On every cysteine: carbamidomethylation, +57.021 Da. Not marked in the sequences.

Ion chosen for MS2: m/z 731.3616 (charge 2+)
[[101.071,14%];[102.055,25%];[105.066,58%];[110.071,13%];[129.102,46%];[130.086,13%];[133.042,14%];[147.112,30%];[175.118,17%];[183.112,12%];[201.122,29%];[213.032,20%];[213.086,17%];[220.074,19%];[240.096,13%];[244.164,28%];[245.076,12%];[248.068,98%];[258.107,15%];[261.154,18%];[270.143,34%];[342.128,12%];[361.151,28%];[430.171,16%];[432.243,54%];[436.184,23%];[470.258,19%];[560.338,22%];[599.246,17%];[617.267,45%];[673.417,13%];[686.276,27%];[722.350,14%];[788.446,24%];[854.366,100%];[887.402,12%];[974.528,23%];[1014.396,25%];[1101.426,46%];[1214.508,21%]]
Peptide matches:
1. ETEQWDIKPSTK: confident, 99%
Molecular formula: C64H100N16O23; Calculated mass: 1460.7147 Da; Precursor error: -4.2 ppm; Matched intensity: 30%; Bonds covered: 6 of 11; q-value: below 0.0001; Organism: Sparus aurata; Precursor neutral mass: 1460.709 Da
Marked peaks:
* 147.112 = y1
* 432.243 = y4
* 560.338 = y5
* 673.417 = y6
* 788.446 = y7
* 974.528 = y8
* 129.102 = y1-H2O
* 130.086 = y1-NH3
* 213.086 = b2-H2O
* 342.128 = b3-H2O
* 102.055 = a1
* 722.350 = p-H2O(2+)
* 430.171 = internal QWD
* 101.071 = immonium Q
Likely also present: SCLSCPASYCEK [z=2] - b2 248.068, b3 361.151, y3 436.184, y4 599.246, y5 686.276, y7 854.366, y8 1014.396, y9 1101.426, y10 1214.508

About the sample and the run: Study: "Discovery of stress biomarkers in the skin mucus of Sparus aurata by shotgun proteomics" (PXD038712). Sample species: Sparus aurata. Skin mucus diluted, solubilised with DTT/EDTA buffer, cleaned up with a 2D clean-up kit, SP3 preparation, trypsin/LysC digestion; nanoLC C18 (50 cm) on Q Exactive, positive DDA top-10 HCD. Recorded for this sample: material: skin mucus; treatment: hypoxia. Proteins were proteolysed with trypsin. The data come from Q Exactive.